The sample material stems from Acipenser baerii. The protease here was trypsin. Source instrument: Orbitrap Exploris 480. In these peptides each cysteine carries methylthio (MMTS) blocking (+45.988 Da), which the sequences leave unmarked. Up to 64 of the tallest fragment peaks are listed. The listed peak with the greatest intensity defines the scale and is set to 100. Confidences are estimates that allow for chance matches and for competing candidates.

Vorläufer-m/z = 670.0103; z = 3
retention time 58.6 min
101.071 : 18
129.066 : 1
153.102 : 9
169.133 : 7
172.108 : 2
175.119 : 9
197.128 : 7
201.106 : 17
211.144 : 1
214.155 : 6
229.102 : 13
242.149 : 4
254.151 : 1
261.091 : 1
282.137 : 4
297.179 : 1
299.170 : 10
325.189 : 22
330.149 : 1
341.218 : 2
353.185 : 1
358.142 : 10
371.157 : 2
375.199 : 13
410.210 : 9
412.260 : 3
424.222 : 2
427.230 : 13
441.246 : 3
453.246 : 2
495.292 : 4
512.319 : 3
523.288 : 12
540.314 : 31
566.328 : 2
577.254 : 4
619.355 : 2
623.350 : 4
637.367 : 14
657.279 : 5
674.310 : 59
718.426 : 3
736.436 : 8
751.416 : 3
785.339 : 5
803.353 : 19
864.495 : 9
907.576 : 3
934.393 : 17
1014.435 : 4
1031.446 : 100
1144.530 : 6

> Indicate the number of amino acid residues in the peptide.
18 amino acid residues.

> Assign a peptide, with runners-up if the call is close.
QAVQIPVQIPMEPSDAER
Probability: 99%

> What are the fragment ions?
175.119 is y1, 375.199 is y3, 577.254 is y5, 674.310 is y6, 803.353 is y7, 934.393 is y8, 1031.446 is y9, 1144.530 is y10, 299.170 is b3, 427.230 is b4, 540.314 is b5, 637.367 is b6, 736.436 is b7, 864.495 is b8, 657.279 is y6-NH3, 785.339 is y7-H2O, 523.288 is b5-NH3, 619.355 is b6-H2O, 718.426 is b7-H2O, 101.071 is a1, 172.108 is a2, 512.319 is a5, 169.133 is int(PV-CO), 197.128 is int(PV), 201.106 is int(PM-CO), 211.144 is int(IP), 214.155 is int(QI-CO), 229.102 is int(PM), 242.149 is int(QI), 261.091 is int(ME), 325.189 is int(PVQ), 341.218 is int(VQI), 358.142 is int(PME), 371.157 is int(PSDA)

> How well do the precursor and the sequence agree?
The calculated m/z equals 670.0105; accordingly, the error equals -0.2 ppm.

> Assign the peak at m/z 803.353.
m/z 803.353 corresponds to y7, i.e. the last 7 residues (EPSDAER), charge 1+.

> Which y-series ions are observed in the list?
y1, y3, y5, y6, y7, y8, y9 and y10.

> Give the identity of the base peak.
The ion y9 accounts for m/z 1031.446: the last 9 residues (PMEPSDAER), charge 1+.